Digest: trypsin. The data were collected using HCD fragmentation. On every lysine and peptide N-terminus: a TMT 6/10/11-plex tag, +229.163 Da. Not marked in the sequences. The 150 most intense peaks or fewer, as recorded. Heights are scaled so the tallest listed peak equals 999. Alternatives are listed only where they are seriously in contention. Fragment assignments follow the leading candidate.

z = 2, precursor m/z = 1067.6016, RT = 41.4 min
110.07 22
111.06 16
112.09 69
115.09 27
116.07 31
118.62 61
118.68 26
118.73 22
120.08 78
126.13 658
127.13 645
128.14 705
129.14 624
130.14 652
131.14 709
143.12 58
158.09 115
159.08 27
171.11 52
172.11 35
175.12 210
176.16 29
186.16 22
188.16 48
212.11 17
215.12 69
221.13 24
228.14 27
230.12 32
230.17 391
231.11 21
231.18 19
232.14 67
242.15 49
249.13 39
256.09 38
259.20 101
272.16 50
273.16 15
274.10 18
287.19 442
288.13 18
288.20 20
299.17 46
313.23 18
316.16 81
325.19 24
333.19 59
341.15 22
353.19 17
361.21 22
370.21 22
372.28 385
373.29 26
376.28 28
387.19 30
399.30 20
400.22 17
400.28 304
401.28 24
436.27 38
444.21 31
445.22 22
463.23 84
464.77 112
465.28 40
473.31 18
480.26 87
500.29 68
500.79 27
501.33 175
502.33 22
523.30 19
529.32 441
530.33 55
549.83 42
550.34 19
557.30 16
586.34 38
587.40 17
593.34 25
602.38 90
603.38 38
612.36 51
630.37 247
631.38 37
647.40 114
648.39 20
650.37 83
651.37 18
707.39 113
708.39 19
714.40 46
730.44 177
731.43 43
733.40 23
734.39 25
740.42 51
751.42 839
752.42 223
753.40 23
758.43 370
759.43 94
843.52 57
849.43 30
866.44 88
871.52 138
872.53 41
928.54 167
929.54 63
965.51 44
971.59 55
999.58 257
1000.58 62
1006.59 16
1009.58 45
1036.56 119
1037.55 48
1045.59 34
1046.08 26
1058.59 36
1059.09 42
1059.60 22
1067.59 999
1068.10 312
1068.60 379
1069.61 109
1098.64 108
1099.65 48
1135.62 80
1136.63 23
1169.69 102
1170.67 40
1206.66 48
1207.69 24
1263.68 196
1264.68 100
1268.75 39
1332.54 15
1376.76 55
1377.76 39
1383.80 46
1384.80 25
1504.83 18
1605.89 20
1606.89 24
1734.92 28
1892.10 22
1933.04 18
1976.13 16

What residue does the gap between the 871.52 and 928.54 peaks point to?
Difference 57.02, in line with glycine (G) (residue mass 57.02).

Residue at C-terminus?
R (arginine).

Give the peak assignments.
- imm(R-NH3), 112.09
- imm(F), 120.08
- reporter, 126.13
- reporter, 127.13
- reporter, 128.14
- reporter, 129.14
- reporter, 130.14
- reporter, 131.14
- int(LG-CO), 143.12
- y1-NH3, 158.09
- int(TG), 159.08
- int(LG), 171.11
- y1, 175.12
- int(TQ-H2O), 212.11
- y2-NH3, 215.12
- int(FT-CO), 221.13
- int(GAV), 228.14
- int(TQ), 230.12
- cleaved tag, 230.17
- int(FT-H2O), 231.11
- cleaved tag 13C, 231.18
- y2, 232.14
- int(QL), 242.15
- int(FT), 249.13
- a1, 259.20
- int(TGI), 272.16
- b1, 287.19
- b1 13C, 288.20
- int(QLG), 299.17
- y3-NH3, 316.16
- y3, 333.19
- int(QLGA), 370.21
- a2, 372.28
- a2 13C, 373.29
- int(AVDT), 387.19
- int(TQLG), 400.22
- b2, 400.28
- b2 13C, 401.28
- y4-NH3, 463.23
- y4, 480.26
- a3, 501.33
- a3 13C, 502.33
- b3, 529.32
- b3 13C, 530.33
- y5, 593.34
- a4, 602.38
- a4 13C, 603.38
- b4-H2O, 612.36
- b4, 630.37
- b4 13C, 631.38
- y6, 650.37
- y6 13C, 651.37
- a5, 730.44
- a5 13C, 731.43
- y7-H2O, 733.40
- y7-NH3, 734.39
- b5-H2O, 740.42
- y7, 751.42
- y7 13C, 752.42
- b5, 758.43
- b5 13C, 759.43
- a6, 843.52
- y8, 866.44
- b6, 871.52
- b6 13C, 872.53
- b7, 928.54
- b7 13C, 929.54
- y9, 965.51
- b8, 999.58
- b8 13C, 1000.58
- y10, 1036.56
- prec-H2O²⁺, 1058.59
- prec-H2O²⁺ 13C, 1059.09
- prec-H2O²⁺ 13C2, 1059.60
- prec²⁺, 1067.59
- prec²⁺ 13C, 1068.10
- prec²⁺ 13C2, 1068.60
- b9, 1098.64
- b9 13C, 1099.65
- y11, 1135.62
- y11 13C, 1136.63
- b10, 1169.69
- y12, 1206.66
- y13, 1263.68
- y13 13C, 1264.68
- b11, 1268.75
- y14, 1376.76
- y14 13C, 1377.76
- y15, 1504.83
- y16, 1605.89
- y16 13C, 1606.89
- y17, 1734.92

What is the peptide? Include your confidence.
GIETQLGAVAVDTGIFTGR 99%

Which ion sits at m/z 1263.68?
The peak at m/z 1263.68 is assigned to y13, which represents the last 13 residues (GAVAVDTGIFTGR), charge 1+.

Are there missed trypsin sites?
Count: 0.

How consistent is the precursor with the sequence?
We calculate m/z 1067.5889, so the error is +11.9 ppm.

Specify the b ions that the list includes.
b1, b2, b3, b4, b5, b6, b7, b8, b9, b10 and b11.